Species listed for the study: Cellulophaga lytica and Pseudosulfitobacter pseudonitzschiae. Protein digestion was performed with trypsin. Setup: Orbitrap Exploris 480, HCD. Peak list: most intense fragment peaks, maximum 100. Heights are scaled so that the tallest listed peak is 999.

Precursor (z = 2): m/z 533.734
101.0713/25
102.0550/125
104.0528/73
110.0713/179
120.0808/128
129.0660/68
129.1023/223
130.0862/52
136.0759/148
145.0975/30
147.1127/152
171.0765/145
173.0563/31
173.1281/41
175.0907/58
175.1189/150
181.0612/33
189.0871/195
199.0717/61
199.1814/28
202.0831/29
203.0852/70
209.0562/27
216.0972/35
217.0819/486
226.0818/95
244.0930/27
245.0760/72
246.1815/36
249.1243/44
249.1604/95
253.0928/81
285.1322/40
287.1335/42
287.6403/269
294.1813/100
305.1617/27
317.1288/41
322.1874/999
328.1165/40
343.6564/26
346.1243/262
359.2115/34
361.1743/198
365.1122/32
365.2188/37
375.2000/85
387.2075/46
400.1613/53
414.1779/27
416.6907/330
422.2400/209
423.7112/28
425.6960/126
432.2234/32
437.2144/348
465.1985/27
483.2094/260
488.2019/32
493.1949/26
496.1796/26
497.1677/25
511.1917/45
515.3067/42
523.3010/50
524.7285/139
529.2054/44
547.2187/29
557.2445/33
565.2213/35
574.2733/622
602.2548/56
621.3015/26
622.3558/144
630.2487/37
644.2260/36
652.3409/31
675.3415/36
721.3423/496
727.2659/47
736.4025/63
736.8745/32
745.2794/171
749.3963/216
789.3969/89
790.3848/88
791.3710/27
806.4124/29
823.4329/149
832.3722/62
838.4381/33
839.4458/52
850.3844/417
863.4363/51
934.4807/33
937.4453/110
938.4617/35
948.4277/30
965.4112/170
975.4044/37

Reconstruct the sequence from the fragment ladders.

Precursor at m/z 533.734 and 2+, hence neutral mass 1065.453 Da.

Here is the y series, read from the C-terminus and starting from water plus a proton (19.018):
y1 175.1189: +156.1011 = R
y2 322.1874: +147.0685 = F
y3 437.2144: +115.0270 = D
y4 574.2733: +137.0589 = H
y5 721.3423: +147.0690 = F
y6 850.3844: +129.0421 = E
y7 965.4112: +115.0268 = D
From the final y ion to the full peptide (MH+): 101.05 = T

Reading the b ions from the N-terminus, with a proton (1.007) as the start:
b2 217.0819: +216.0746 = a gap consistent with C + L/I, or D + T, or E + S
b3 346.1243: +129.0424 = E
b4 493.1949: +147.0706 = F
b5 630.2487: +137.0538 = H
b6 745.2794: +115.0307 = D
MH+ - H2O - last b ion: 303.17 = a gap consistent with F + R

Peptide: TDEFHDFR | calculated mass: 1065.452 Da.

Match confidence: secure
Identified fragments: y2 = 322.1874; y4 = 574.2733; y5 = 721.3423; b2 = 217.0819; y6 = 850.3844; y3 = 437.2144; y6-18^2+ = 416.6907; y4^2+ = 287.6403; b3 = 346.1243; y7^2+ = 483.2094; y5^2+ = 361.1743; a2 = 189.0871; Imm-H = 110.0713; b6 = 745.2794; y7 = 965.4112; y1 = 175.1189; p-18^2+ = 524.7285; Imm-F = 120.0808; y6^2+ = 425.6960; Imm-E = 102.0550; HD internal = 253.0928; DE internal = 245.0760; y6-18 = 832.3722; b2-18 = 199.0717; a5 = 602.2548; FHD internal = 400.1613; b6-18 = 727.2659; DEFH internal = 529.2054; b3-18 = 328.1165; FH internal = 285.1322; b5 = 630.2487; y4-17 = 557.2445; y2-17 = 305.1617; EFH internal = 414.1779; a4 = 465.1985; b4 = 493.1949
Probable second peptide in the scan: ENSNSLGAFK, charge 2, m/z 533.76; its peaks: y1 = 147.1127; b2 = 244.0930; y2 = 294.1813; y3 = 365.2188; y4 = 422.2400; y6 = 622.3558; y7 = 736.4025; y8 = 823.4329